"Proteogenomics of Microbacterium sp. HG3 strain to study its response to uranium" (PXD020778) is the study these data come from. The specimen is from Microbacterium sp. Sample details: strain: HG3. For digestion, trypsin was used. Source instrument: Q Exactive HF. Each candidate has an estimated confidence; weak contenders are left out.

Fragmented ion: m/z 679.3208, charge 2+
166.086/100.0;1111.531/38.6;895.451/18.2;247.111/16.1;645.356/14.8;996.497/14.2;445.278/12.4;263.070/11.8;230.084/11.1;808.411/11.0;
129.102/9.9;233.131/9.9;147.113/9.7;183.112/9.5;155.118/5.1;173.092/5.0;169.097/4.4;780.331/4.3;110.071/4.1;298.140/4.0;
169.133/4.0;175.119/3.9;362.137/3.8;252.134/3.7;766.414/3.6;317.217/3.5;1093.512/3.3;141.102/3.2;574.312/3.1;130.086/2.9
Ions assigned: {"147.113": "y(1) +K", "317.217": "y(3) +GI", "445.278": "y(5) +GA", "645.356": "y(7) +AE", "808.411": "y(8) +Y", "895.451": "y(9) +S", "996.497": "y(10) +T", "1111.531": "y(11) +D", "247.111": "b(2) +VM[Oxidation]", "362.137": "b(3) +D", "129.102": "y(1)-H2O", "130.086": "y(1)-NH3", "1093.512": "y(11)-H2O", "183.112": "b(2)-CH4SO", "298.140": "b(3)-CH4SO", "263.070": "int M[Oxidation]D"}
Proposed sequence: VM[Oxidation]DTSYAEGAGIK
Posterior probability: 99%
Mods: oxidation on M2
Chemical formula: C57H92N14O22S
Monoisotopic mass: 1356.6231 Da
Precursor error: +2.9 ppm
Intensity explained: 53%
Observed mass: 1356.627 Da
Stretches of unproven order: V1-M2, A7-E8, G9-A10, G11-I12